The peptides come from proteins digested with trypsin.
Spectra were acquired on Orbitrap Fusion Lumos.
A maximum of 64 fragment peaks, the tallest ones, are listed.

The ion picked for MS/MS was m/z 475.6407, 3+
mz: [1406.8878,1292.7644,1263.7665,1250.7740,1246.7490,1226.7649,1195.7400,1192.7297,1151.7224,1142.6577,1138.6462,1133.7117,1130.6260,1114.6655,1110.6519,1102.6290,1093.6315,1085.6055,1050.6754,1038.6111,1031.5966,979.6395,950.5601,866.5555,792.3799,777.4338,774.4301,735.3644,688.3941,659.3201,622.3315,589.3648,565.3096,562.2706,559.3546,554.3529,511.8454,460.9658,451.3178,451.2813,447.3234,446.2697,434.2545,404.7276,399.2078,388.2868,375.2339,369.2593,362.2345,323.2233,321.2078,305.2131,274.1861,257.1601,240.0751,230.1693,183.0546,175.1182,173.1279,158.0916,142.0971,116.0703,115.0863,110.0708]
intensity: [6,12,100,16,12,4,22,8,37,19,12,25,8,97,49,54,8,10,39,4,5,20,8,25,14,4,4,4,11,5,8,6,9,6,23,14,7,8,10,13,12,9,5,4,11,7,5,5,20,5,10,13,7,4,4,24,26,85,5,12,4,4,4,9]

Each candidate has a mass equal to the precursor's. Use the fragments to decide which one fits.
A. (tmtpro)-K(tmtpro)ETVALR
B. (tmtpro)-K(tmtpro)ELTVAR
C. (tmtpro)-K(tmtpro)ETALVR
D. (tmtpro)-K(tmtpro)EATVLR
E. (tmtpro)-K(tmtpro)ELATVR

Final answer: E, (tmtpro)-K(tmtpro)ELATVR. b and y ions matched to peaks: 6 for A, 8 for B, 8 for C, 6 for D and 11 for E.

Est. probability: 99%
Peak labels: 158.0916 [y1-NH3+], 175.1182 [y1+], 257.1601 [y2-NH3+], 274.1861 [y2+], 305.2131 [whole tag], 369.2593 [b1++], 375.2339 [y3+], 446.2697 [y4+], 559.3546 [y5+], 688.3941 [y6+], 866.5555 [b2+], 979.6395 [b3+], 1050.6754 [b4+], 1133.7117 [b5-H2O+], 1151.7224 [b5+]